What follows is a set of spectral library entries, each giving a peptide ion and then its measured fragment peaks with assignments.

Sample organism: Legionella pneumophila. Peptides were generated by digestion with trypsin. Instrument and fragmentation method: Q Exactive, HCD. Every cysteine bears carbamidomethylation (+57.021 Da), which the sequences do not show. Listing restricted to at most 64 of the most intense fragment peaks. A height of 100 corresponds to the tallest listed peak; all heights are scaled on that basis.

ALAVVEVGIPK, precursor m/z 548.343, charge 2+
101.071 10
105.066 6
110.072 8
120.081 81
129.102 12 y1-18
136.076 8
141.102 5
143.118 22 int(AV-28)
147.113 11 y1
157.134 100 a2
166.086 47
169.097 35
169.133 8
171.113 14 int(AV)
173.128 6
174.055 6
181.064 12
185.092 7
185.128 89 b2
185.165 5
187.144 40
197.128 9
211.144 7 int(IP)
215.139 25
216.098 7
226.155 9 y2-18
229.118 7 int(VE)
242.113 6
244.165 74 y2
249.123 11
256.165 61 b3
263.139 14
267.134 26
270.181 6 int(AVV)
282.181 22
286.122 11
294.145 5
304.132 9
327.239 10 a4
355.234 14 b4
357.249 5 y3
365.218 8
371.229 6 y7^2+
383.228 11
385.208 11 int(VEVG)
399.224 11 int(AVVE)
414.271 12 y4
470.297 7
484.277 6
498.292 14
513.339 14 y5
530.297 6
555.314 14
569.329 8
642.382 20 y6
654.320 7
668.398 7
741.450 50 y7
781.416 8
782.379 12
840.519 23 y8
880.486 14
899.530 5
911.556 44 y9
Estimated confidence: almost certain, 99%

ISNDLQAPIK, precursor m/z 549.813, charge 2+
101.072 7 imm(Q)
102.056 4
120.081 14
129.103 12 y1-18
130.087 9 y1-17
132.102 7
136.076 6
141.066 7
147.113 21 y1
155.118 4
158.093 21
159.077 4
171.113 4
173.129 60 a2
183.113 4 b2-18
183.150 7 int(PI-28)
186.088 17
197.129 4
201.124 43 b2
202.083 8 int(SN)
211.145 8 int(PI)
213.295 12
225.099 4
227.103 4
230.077 8 int(ND)
260.197 5 y2
262.119 8
263.139 19
287.135 5
297.156 5 b3-18
299.172 12
302.360 8
315.167 4 b3
317.110 18 int(SND)
343.162 6 int(NDL)
357.250 72 y3
385.172 9
413.168 4 b4-17
428.287 43 y4
430.194 12 b4
538.336 8
539.320 12 y5-17
542.258 7
556.346 26 y5
628.342 10
629.291 5
665.338 7
669.431 34 y6
682.341 7
686.374 23
781.412 4
784.458 32 y7
794.443 4
801.437 4
881.474 7 y8-17
894.495 4
898.501 65 y8
914.522 4
950.495 4
967.523 9 y9-18
968.507 14 y9-17
985.533 100 y9
995.520 4
996.503 5
Estimated confidence: almost certain, 99%

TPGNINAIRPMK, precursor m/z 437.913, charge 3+
102.056 16
110.072 28
115.087 17
129.103 57 y1-18
130.087 38 y1-17
132.102 8
134.060 9
136.076 10
143.082 19
143.118 13
147.113 66 y1
153.103 8
155.082 17
157.134 100
171.113 35 a2
172.072 17
175.119 8
182.082 10
185.129 49
199.108 16 b2
200.140 16
201.124 9
213.831 31
218.150 34
244.166 34
256.166 31
269.125 19 int(PGN)
272.125 9
285.157 11 int(GNI)
289.187 57
302.363 28
315.204 11
327.204 9
338.146 22
354.214 11
366.178 11
370.173 9 b4
375.207 9 y3
398.555 9
402.221 10
402.272 45
404.230 39 y11^3+
415.240 8 y7^2+
428.287 9
447.192 8
451.231 9
473.309 65
495.221 10
531.309 22 y4
543.314 24
544.346 42
557.315 24 y10^2+
566.258 34
580.285 9
605.842 17 y11^2+
626.353 20
644.393 16 y5
690.351 59
695.302 46
715.430 26 y6
760.382 13
766.339 33
829.473 42 y7
837.376 11
Estimated confidence: almost certain, 99%

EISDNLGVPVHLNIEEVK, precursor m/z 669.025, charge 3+
102.055 5 a1
110.072 11 imm(H)
120.081 12
129.066 8
129.102 23 y1-18
130.086 6 y1-17
136.076 6
147.113 16 y1
166.086 11
169.133 10 int(VP-28)
170.117 4
197.128 45 int(VP)
200.139 7 int(NL-28)
203.066 10 int(SD)
212.953 6
215.139 100 a2
225.123 16 b2-18
228.134 12 int(NL)
230.077 8 int(DN)
243.134 14 b2
246.181 22 y2
263.139 10
285.155 10 int(NLG)
299.098 7 int(SDN-18)
300.082 4
312.155 12 b3-18
317.109 24 int(SDN)
334.187 6 int(PVH)
375.223 5 y3
383.155 4
400.182 4 int(DNLG)
409.171 5
427.182 5 b4-18
430.193 4 int(ISDN)
452.177 5
470.188 10
487.214 8
491.272 33 y8^2+
496.204 6
504.267 5 y4
541.226 9 b5-18
541.261 5
545.798 6
569.256 9
580.327 4 y10-18^2+
586.283 6
589.332 77 y10^2+
638.866 8 y11^2+
651.390 9
654.309 13 b6-18
667.377 21 y12^2+
723.920 8 y13^2+
731.393 12 y6
780.941 5 y14^2+
803.442 5
844.477 16 y7
881.970 9 y16^2+
882.472 11 y16^2+ isotope
932.482 11
981.536 20 y8
1031.551 12
1080.604 6 y9
1177.657 55 y10
1333.746 5 y12
Estimated confidence: almost certain, 99%

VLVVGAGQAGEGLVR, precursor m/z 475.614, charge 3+
101.072 20 imm(Q)
102.056 11 imm(E)
110.072 8
120.081 33
129.066 19 int(GA)
129.103 9 int(VG-28)
136.076 28
141.066 5
143.118 5
157.097 6 int(VG)
159.077 6 int(GE-28)
165.055 16
166.087 30
171.149 22 int(VV-28)
173.129 5
175.119 27 y1
182.082 23
185.165 65 a2
186.088 22 int(GQ)
187.072 12 int(GE)
199.144 8 int(VV)
201.124 7
203.114 7
213.160 65 b2
213.656 6
218.150 7
228.135 7 int(VGA)
240.098 5
244.093 6 int(GEG)
256.166 8 int(VVG)
257.125 8 int(AGQ)
257.161 7 y2-17
263.139 19
267.207 5
270.181 5 int(GLV)
274.188 13 y2
285.156 5 int(VGAG)
302.365 5
311.135 5
312.228 28 b3
314.146 7 int(GAGQ)
327.203 6 int(VVGA)
341.219 6
387.272 6 y3
406.225 5 y8-18^2+
411.297 7 b4
413.215 6
440.287 13
444.294 67 y4
468.319 7 b5
497.309 6
509.219 6
539.356 9 b6
544.237 5
573.336 25 y5
596.378 5 b7
612.347 5 y6-18
613.404 8
630.358 100 y6
672.281 6
701.395 65 y7
724.437 5 b8
886.476 14 y9
1014.534 23 y11
Estimated confidence: almost certain, 99%

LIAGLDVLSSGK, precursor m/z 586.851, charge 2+
105.168 2
110.072 4
120.081 6
129.103 7 y1-18
130.087 1 y1-17
132.102 2
136.076 7
143.118 3
147.113 3 y1
157.134 3 int(IA-28)
166.087 3
169.086 1
173.092 1
182.082 2
185.129 3 int(IA)
187.144 4
197.129 2
199.181 100 a2
201.124 3 int(LS)
204.135 3 y2
212.682 6
212.692 2
213.160 2 int(VL)
215.140 3
227.176 33 b2
229.118 2 int(LD)
229.155 2
230.114 2
242.150 9 int(IAG)
245.186 2
272.161 3
279.134 4
284.160 2
286.140 2 int(GLD)
291.167 6 y3
298.213 4 b3
302.361 4
325.188 3
327.239 3 a4
328.187 2 int(LDV)
341.146 2
343.198 6
355.234 4 b4
357.177 4 int(AGLD)
378.199 17 y4
385.209 2 int(GLDV)
428.252 2
428.287 1
438.272 4
456.246 5
456.283 2
491.283 12 y5
525.269 2
541.336 1
569.331 3
570.253 2
590.352 9 y6
705.379 14 y7
771.390 1
818.464 5 y8
875.485 20 y9
928.513 3 y10-18
946.522 74 y10
1059.606 4 y11
Estimated confidence: almost certain, 99%